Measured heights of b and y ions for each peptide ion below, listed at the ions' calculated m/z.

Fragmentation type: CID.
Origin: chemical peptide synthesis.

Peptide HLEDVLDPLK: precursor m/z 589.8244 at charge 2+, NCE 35
{251.150, 24} = b2,
{260.197, 4} = y2,
{357.250, 74} = y3,
{380.193, 2} = b3,
{460.230, 3} = b8 2+,
{472.277, 5} = y4,
{495.220, 10} = b4,
{594.288, 3} = b5,
{684.429, 10} = y6,
{707.372, 7} = b6,
{799.456, 10} = y7,
{822.399, 100} = b7,
{928.499, 52} = y8,
{1032.536, 8} = b9,
{1041.583, 17} = y9

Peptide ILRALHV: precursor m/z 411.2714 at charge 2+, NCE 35
{255.145, 8} = y2,
{352.732, 100} = b6 2+,
{354.729, 2} = y6 2+,
{383.277, 3} = b3,
{439.266, 1} = y4,
{454.314, 2} = b4,
{567.398, 21} = b5,
{595.367, 4} = y5,
{704.457, 8} = b6,
{708.452, 2} = y6

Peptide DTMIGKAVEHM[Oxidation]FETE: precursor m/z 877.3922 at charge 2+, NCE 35
{348.122, 4} = b3,
{378.151, 2} = y3,
{461.206, 5} = b4,
{469.682, 3} = y7 2+,
{473.239, 2} = b9 2+,
{518.228, 5} = b5,
{519.216, 1} = y8 2+,
{525.219, 4} = y4,
{541.769, 2} = b10 2+,
{554.734, 2} = y9 2+,
{615.286, 8} = b11 2+,
{618.782, 3} = y10 2+,
{646.323, 5} = b6,
{647.293, 5} = y11 2+,
{672.255, 9} = y5,
{688.820, 8} = b12 2+,
{703.835, 3} = y12 2+,
{717.360, 6} = b7,
{753.342, 32} = b13 2+,
{769.355, 8} = y13 2+,
{803.866, 32} = b14 2+,
{809.313, 14} = y6,
{816.428, 9} = b8,
{819.879, 100} = y14 2+,
{938.356, 6} = y7,
{945.471, 9} = b9,
{1037.424, 5} = y8,
{1082.530, 12} = b10,
{1108.462, 8} = y9,
{1229.565, 12} = b11,
{1236.557, 2} = y10,
{1293.578, 8} = y11,
{1376.634, 4} = b12,
{1406.662, 2} = y12,
{1505.676, 2} = b13

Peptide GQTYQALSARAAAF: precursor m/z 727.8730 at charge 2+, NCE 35
{237.123, 6} = y2,
{287.135, 1} = b3,
{379.198, 4} = y4,
{450.198, 1} = b4,
{503.277, 1} = y10 2+,
{535.299, 25} = y5,
{538.778, 4} = b10 2+,
{574.296, 7} = b11 2+,
{578.257, 14} = b5,
{606.336, 18} = y6,
{609.815, 26} = b12 2+,
{635.333, 4} = y12 2+,
{645.333, 100} = b13 2+,
{649.294, 8} = b6,
{693.368, 40} = y7,
{699.362, 7} = y13 2+,
{762.378, 11} = b7,
{806.452, 19} = y8,
{849.410, 6} = b8,
{877.489, 18} = y9,
{920.447, 8} = b9,
{1005.548, 14} = y10,
{1076.548, 15} = b10,
{1147.585, 8} = b11,
{1168.611, 7} = y11,
{1218.623, 18} = b12,
{1269.659, 4} = y12

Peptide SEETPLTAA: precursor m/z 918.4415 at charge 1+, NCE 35
{447.172, 3} = b4,
{472.277, 63} = y5,
{573.324, 8} = y6,
{657.309, 21} = b6,
{702.367, 4} = y7,
{758.357, 51} = b7,
{829.394, 100} = b8

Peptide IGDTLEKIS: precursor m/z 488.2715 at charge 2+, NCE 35
{171.113, 9} = b2,
{219.134, 13} = y2,
{286.140, 13} = b3,
{347.229, 15} = y3,
{379.208, 16} = b7 2+,
{387.187, 24} = b4,
{403.219, 7} = y7 2+,
{431.729, 8} = y8 2+,
{435.750, 100} = b8 2+,
{476.271, 85} = y4,
{500.271, 25} = b5,
{589.356, 21} = y5,
{629.314, 13} = b6,
{690.403, 16} = y6,
{757.409, 48} = b7,
{805.430, 28} = y7,
{870.493, 99} = b8

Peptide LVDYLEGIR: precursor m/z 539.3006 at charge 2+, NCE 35
{175.119, 4} = y1,
{213.160, 19} = b2,
{288.203, 2} = y2,
{328.187, 10} = b3,
{345.224, 16} = y3,
{474.267, 19} = y4,
{482.759, 1} = y8 2+,
{491.250, 6} = b4,
{587.351, 17} = y5,
{604.334, 10} = b5,
{733.377, 9} = b6,
{750.414, 14} = y6,
{790.398, 2} = b7,
{865.441, 100} = y7,
{903.482, 8} = b8,
{964.510, 3} = y8

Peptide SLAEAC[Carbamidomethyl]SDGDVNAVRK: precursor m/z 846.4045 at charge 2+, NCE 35
{272.160, 10} = b3,
{303.214, 9} = y2,
{401.203, 10} = b4,
{402.282, 7} = y3,
{429.743, 2} = y8 2+,
{472.240, 11} = b5,
{473.319, 15} = y4,
{530.773, 2} = y10 2+,
{587.362, 37} = y5,
{610.788, 6} = y11 2+,
{632.271, 9} = b6,
{646.307, 39} = y12 2+,
{686.431, 99} = y6,
{710.828, 33} = y13 2+,
{719.303, 5} = b7,
{746.346, 56} = y14 2+,
{773.352, 7} = b15 2+,
{801.458, 16} = y7,
{802.888, 19} = y15 2+,
{834.330, 30} = b8,
{858.479, 100} = y8,
{891.351, 2} = b9,
{973.506, 27} = y9,
{1006.378, 31} = b10,
{1060.538, 63} = y10,
{1105.447, 7} = b11,
{1219.490, 5} = b12,
{1220.569, 77} = y11,
{1290.527, 6} = b13,
{1291.606, 50} = y12,
{1389.595, 3} = b14,
{1420.649, 7} = y13,
{1491.686, 6} = y14,
{1545.696, 7} = b15